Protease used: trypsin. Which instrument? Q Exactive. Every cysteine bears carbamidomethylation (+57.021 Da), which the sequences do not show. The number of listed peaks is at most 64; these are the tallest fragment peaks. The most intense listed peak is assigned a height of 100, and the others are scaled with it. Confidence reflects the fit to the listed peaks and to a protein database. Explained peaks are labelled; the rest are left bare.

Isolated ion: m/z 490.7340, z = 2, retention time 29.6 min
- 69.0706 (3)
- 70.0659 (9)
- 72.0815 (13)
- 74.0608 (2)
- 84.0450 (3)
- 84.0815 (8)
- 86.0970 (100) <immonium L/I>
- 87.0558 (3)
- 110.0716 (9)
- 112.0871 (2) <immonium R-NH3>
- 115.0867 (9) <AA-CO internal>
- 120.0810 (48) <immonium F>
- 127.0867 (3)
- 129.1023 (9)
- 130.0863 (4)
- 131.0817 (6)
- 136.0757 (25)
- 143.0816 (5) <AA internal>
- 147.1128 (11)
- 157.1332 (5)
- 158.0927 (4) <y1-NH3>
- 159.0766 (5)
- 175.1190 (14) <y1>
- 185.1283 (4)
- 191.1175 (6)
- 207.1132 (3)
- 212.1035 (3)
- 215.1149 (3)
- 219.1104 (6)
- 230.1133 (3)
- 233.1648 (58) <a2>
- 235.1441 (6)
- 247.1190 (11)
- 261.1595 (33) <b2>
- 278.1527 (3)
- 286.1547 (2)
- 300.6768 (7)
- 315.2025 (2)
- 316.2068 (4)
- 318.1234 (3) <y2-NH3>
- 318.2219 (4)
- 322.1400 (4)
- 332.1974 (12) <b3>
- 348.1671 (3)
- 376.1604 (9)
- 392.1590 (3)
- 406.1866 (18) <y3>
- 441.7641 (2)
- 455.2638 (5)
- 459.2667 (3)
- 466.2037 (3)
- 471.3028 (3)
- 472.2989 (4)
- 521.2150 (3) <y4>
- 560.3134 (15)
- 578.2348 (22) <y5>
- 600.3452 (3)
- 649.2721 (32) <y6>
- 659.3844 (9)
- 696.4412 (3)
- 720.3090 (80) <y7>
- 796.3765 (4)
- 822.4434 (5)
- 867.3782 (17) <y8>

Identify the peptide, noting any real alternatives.
- IFAAGDACR: 99%
Probably mixed in: SAYVTVNAR, charge 2, m/z 490.76; its peaks: b2 159.08, b3 322.14, y4 459.27, y5 560.31, y6 659.38, y7 822.44